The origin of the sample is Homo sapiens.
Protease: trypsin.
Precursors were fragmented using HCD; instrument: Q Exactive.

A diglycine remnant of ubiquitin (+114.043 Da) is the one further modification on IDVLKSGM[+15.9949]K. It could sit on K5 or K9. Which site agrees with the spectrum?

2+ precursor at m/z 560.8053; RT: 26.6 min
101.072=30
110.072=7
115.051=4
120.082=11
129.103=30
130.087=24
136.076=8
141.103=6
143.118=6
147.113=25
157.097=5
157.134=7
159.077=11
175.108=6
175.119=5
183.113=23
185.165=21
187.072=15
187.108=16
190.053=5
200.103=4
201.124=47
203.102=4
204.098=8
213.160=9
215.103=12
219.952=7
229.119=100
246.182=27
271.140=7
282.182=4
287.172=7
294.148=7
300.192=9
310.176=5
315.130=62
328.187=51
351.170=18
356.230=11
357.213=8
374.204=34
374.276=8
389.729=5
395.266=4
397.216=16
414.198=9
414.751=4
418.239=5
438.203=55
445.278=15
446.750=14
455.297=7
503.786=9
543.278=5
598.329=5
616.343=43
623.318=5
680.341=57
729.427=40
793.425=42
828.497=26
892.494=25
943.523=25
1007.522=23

The modified residue is K5: IDVLK[+114.0429]SGM[+15.9949]K. Ion(s) y1+ at 147.113, y3+ at 351.170 and y4+ at 438.203: match for K5, no match for K9.

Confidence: 0.99
Explained peaks: {"y1-H2O+": 129.103, "y1-NH3+": 130.087, "y1+": 147.113, "int. VL-CO": 185.165, "int. DV-CO": 187.108, "a2+": 201.124, "int. VL": 213.160, "int. DV": 215.103, "b2+": 229.119, "y3-CH4SO+": 287.172, "y2+": 294.148, "a3+": 300.192, "b3-H2O+": 310.176, "b3+": 328.187, "y3+": 351.170, "int. LK[+114.0429]": 356.230, "y4-CH4SO+": 374.204, "y6++": 397.216, "y7-CH4SO++": 414.751, "y4+": 438.203, "y7++": 446.750, "int. VLK[+114.0429]": 455.297, "y5-CH4SO+": 616.343, "y5+": 680.341, "y6-CH4SO+": 729.427, "y6+": 793.425, "y7-CH4SO+": 828.497, "y7+": 892.494, "y8-CH4SO+": 943.523, "y8+": 1007.522}